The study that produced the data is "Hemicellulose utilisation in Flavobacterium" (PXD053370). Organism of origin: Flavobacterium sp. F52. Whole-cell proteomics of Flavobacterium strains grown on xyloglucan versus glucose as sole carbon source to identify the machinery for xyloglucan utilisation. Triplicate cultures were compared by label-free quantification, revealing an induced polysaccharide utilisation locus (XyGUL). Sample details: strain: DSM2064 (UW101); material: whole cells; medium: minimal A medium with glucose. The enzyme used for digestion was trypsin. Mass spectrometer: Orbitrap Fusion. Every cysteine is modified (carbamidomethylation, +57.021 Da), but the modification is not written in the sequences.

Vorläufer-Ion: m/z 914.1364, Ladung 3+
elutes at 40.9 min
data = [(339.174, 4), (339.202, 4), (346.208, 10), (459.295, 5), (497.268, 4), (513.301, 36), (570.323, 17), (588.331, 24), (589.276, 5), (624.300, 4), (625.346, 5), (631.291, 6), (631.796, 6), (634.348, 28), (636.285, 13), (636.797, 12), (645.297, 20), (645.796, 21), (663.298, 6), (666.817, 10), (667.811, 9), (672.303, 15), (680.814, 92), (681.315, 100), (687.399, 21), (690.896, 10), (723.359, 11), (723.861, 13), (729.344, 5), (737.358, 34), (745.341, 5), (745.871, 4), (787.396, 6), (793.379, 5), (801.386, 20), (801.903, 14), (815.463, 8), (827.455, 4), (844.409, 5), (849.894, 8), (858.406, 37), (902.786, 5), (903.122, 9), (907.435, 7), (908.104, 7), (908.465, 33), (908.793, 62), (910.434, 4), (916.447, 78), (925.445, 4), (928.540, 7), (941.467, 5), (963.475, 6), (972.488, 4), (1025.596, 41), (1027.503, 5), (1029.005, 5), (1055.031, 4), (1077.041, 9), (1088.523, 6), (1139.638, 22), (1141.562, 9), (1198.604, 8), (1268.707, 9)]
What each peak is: y3 (346.208) | y4 (459.295) | y5 (588.331) | y6 (687.399) | y7 (815.463) | y8 (928.540) | y9 (1025.596) | y9^2+ (513.301) | y10 (1139.638) | y10^2+ (570.323) | y11^2+ (634.348) | y12^2+ (690.896) | b8 (925.445) | b9 (1088.523) | b11^2+ (645.297) | b12^2+ (680.814) | b13^2+ (737.358) | b14^2+ (801.386) | b15^2+ (858.406) | b17^2+ (963.475) | b18^2+ (1027.503) | b19^2+ (1077.041) | b20^2+ (1141.562) | y11-H2O^2+ (625.346) | b8-H2O (907.435) | b11-H2O^2+ (636.285) | b12-NH3^2+ (672.303) | b15-NH3^2+ (849.894) | p-NH3^3+ (908.465) | internal-PLQ (339.202) | b11^2+ isotope (645.796) | b12^2+ isotope (681.315) | p-NH3^3+ isotope (908.793)
Candidates, best first:
#1 NQIDHLGFYSNAIQNPLQVELAQK [0.50]
#2 NQLDHLGFYSNAIQNPLQVELAQK [0.50]